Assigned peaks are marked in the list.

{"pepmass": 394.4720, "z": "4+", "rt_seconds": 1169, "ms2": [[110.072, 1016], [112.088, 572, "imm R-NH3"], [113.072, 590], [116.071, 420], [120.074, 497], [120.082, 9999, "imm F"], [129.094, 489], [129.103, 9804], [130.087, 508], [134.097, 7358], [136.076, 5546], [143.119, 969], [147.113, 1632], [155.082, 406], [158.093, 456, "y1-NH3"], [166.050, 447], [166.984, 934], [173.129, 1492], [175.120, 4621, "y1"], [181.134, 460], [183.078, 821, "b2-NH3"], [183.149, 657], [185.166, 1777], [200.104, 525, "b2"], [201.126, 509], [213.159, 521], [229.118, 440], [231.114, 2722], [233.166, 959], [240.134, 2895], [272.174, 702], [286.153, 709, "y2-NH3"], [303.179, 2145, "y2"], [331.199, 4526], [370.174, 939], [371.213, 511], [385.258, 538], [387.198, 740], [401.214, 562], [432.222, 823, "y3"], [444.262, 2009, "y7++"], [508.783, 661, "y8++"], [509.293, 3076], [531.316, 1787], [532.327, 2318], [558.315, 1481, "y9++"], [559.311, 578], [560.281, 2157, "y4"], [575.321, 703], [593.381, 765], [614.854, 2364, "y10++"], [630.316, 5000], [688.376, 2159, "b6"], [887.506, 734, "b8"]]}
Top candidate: AQFLVEKAKQEQR
Assignment confidence: very high
Modifications: none; Formula: C69H115N21O21; Theoretical neutral mass: 1573.8576 Da; Explained intensity: 33%; Cleavages seen: 10 of 12; From protein: Prohibitin-2 (PHB2, Q99623); Location: 210-222; Species: Homo sapiens; Order not shown by the fragments: A1-Q2, K7-A8

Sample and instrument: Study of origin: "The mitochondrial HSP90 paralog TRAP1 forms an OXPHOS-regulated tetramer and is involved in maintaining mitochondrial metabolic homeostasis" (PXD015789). The sample material stems from Homo sapiens. Experimental condition: strain: HEK293T; material: mitochondrial lysate pull-down; treatment: bait: TRAP1 wild type. Peptides were produced with trypsin as the protease. These are HCD spectra acquired on Q Exactive.